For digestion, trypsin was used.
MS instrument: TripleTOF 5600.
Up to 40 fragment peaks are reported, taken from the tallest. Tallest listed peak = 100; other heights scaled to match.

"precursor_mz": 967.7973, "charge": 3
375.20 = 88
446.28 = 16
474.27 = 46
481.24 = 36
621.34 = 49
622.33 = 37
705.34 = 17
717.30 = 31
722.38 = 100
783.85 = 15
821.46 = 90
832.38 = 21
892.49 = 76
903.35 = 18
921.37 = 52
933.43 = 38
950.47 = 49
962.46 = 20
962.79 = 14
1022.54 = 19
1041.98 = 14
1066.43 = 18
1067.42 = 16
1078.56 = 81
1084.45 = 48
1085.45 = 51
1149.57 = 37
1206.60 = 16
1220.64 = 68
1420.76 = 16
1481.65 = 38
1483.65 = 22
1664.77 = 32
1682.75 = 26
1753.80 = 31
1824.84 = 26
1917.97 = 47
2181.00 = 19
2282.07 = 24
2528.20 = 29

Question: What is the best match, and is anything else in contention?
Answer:
1. MGADDGGLGFYPSNVTVAAGEAVTFVNNK [confident]

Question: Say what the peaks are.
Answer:
m/z 375.20: y3
m/z 474.27: y4
m/z 621.34: y5
m/z 705.34: y6-NH3
m/z 717.30: b8
m/z 722.38: y6
m/z 821.46: y7
m/z 892.49: y8
m/z 903.35: b10-H2O
m/z 921.37: b10
m/z 1066.43: b11-H2O
m/z 1078.56: y10
m/z 1084.45: b11
m/z 1085.45: b11 isotope
m/z 1149.57: y11
m/z 1206.60: y24^2+
m/z 1220.64: y12
m/z 1420.76: y14
m/z 1481.65: b15
m/z 1664.77: b17-NH3

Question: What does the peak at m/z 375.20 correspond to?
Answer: The signal at m/z 375.20 is annotated y3: the last 3 residues (NNK), charge 1+.

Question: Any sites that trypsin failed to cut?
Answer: Zero missed sites.

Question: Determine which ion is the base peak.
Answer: The m/z 722.38 peak is y6, meaning the last 6 residues (TFVNNK), charge 1+.